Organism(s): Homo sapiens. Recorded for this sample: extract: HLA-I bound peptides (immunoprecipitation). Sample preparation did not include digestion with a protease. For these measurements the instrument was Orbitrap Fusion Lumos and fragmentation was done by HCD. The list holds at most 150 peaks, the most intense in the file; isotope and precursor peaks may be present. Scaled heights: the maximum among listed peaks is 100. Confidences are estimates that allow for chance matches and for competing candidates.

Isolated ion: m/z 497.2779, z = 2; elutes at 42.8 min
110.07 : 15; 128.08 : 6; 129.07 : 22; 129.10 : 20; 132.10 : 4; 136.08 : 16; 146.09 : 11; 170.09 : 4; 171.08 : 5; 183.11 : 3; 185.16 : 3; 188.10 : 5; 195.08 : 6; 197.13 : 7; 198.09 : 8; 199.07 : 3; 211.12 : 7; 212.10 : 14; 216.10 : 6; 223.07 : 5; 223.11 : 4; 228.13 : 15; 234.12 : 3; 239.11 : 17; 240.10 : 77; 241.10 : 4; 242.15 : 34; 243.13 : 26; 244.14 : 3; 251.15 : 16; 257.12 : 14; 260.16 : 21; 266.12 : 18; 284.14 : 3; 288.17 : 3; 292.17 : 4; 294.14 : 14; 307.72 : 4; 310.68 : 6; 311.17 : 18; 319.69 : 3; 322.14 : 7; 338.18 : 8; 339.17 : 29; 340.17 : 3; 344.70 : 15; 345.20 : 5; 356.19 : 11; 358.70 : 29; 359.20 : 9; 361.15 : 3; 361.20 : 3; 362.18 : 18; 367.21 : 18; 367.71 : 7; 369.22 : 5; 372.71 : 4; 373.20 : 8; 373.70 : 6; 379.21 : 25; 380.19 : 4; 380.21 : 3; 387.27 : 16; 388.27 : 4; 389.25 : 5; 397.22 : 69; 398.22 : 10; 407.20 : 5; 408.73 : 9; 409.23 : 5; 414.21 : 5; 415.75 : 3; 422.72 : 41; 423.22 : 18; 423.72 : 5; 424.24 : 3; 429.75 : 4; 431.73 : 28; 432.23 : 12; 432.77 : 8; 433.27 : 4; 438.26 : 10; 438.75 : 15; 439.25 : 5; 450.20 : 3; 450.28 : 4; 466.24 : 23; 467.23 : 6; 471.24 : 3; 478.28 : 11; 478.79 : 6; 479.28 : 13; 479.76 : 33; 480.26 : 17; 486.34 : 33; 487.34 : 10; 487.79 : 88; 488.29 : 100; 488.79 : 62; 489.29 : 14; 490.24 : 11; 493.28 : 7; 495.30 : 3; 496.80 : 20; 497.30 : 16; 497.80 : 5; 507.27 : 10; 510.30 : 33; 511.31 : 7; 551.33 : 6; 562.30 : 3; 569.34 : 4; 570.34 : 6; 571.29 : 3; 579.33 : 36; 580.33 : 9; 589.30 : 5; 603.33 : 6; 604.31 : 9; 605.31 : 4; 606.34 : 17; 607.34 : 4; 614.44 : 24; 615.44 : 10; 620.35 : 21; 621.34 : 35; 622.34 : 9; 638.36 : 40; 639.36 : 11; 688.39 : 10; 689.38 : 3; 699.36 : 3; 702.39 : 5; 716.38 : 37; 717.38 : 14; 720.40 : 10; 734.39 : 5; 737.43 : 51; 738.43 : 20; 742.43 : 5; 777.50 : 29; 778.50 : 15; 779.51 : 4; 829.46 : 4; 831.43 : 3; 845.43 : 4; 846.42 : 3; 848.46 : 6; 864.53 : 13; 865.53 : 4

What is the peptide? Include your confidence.
1) QQVQIHQI (secure)

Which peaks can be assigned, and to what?
110.07 [Imm-H] | 132.10 [y1] | 228.13 [int QV] | 239.11 [b2-H2O] | 240.10 [b2-NH3] | 241.10 [b2-NH3 13C] | 242.15 [y2-H2O] | 243.13 [y2-NH3] | 244.14 [y2-NH3 13C] | 251.15 [int IH] | 257.12 [b2] | 260.16 [y2] | 266.12 [int HQ] | 311.17 [y5-NH3 2+] | 319.69 [y5 2+] | 338.18 [b3-H2O] | 339.17 [b3-NH3] | 340.17 [b3-NH3 13C] | 356.19 [b3] | 358.70 [b6-H2O 2+] | 359.20 [b6-H2O 2+ 13C] | 369.22 [y6 2+] | 379.21 [y3-H2O] | 380.19 [y3-NH3] | 380.21 [y3-H2O 13C] | 397.22 [y3] | 398.22 [y3 13C] | 422.72 [b7-H2O 2+] | 423.22 [b7-H2O 2+ 13C] | 431.73 [b7 2+] | 432.23 [b7 2+ 13C] | 466.24 [b4-H2O] | 467.23 [b4-NH3] | 478.28 [int VQIH] | 493.28 [y4-NH3] | 507.27 [int QIHQ] | 510.30 [y4] | 511.31 [y4 13C] | 579.33 [b5-H2O] | 580.33 [b5-H2O 13C] | 621.34 [y5-NH3] | 622.34 [y5-NH3 13C] | 638.36 [y5] | 639.36 [y5 13C] | 716.38 [b6-H2O] | 717.38 [b6-H2O 13C] | 720.40 [y6-NH3] | 734.39 [b6] | 737.43 [y6] | 738.43 [y6 13C] | 845.43 [b7-NH3] | 848.46 [y7-NH3]
Likely interfering peptide: QSYKVRLV, charge 2, m/z 496.80; its peaks: 216.10 [b2] | 387.27 [y3] | 486.34 [y4] | 614.44 [y5] | 777.50 [y6] | 864.53 [y7]